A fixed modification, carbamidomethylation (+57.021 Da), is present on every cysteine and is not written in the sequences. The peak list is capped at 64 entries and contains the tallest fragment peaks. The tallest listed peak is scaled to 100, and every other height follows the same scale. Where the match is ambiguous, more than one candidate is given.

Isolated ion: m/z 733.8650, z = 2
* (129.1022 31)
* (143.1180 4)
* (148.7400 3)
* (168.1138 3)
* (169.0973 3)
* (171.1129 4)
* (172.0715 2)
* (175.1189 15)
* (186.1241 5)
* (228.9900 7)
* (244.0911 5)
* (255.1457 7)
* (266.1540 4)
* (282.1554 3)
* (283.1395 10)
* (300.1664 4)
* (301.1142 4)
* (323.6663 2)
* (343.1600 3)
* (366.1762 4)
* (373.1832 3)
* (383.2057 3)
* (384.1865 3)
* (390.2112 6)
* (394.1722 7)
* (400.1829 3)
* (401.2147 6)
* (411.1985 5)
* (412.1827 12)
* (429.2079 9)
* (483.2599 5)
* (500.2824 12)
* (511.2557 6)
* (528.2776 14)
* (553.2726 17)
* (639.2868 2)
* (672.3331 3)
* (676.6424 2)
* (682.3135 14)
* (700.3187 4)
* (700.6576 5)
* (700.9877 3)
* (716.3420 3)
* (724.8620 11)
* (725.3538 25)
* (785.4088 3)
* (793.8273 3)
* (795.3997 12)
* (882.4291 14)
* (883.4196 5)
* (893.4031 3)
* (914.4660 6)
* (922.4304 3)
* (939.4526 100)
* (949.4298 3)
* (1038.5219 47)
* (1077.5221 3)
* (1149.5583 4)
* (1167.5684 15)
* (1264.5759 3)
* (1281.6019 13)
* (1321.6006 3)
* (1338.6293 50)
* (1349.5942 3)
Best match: KGNEVGSLEYSQR [99%]
Modifications: none
Chemical formula: C61H99N19O23
Theoretical neutral mass: 1465.7161 Da
Precursor error: -0.5 ppm
Observed mass: 1465.715 Da
Specificity: one end was not made by the enzyme
Order not fixed by the main ion series: S11-Q12
Peak identities: 939.4526 (y8) | 1338.6293 (y12) | 1038.5219 (y9) | 725.3538 (prec-NH3++) | 553.2726 (y4) | 1167.5684 (y10) | 175.1189 (y1) | 682.3135 (y5) | 528.2776 (b5) | 882.4291 (y7) | 1281.6019 (y11) | 412.1827 (b4-NH3) | 500.2824 (a5) | 795.3997 (y6) | 724.8620 (prec-H2O++) | 283.1395 (b3-NH3) | 429.2079 (b4) | 390.2112 (y3) | 914.4660 (b9) | 401.2147 (a4) | 511.2557 (b5-NH3) | 186.1241 (b2) | 411.1985 (b4-H2O) | 244.0911 (internal-NE) | 300.1664 (b3) | 301.1142 (internal-GNE) | 1149.5583 (y10-H2O) | 373.1832 (y3-NH3) | 922.4304 (y8-NH3) | 343.1600 (internal-NEV) | 672.3331 (b7) | 1077.5221 (b10) | 400.1829 (internal-GNEV) | 169.0973 (b2-NH3) | 785.4088 (b8) | 168.1138 (b2-H2O) | 282.1554 (b3-H2O) | 1321.6006 (y12-NH3) | 1264.5759 (y11-NH3) | 172.0715 (internal-GN)

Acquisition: Conditions of this sample: organism: Metallosphaera javensis; material: whole cells; treatment: none (host monoculture). Digestion protease: trypsin. Recorded with HCD fragmentation (instrument: Orbitrap Exploris 480).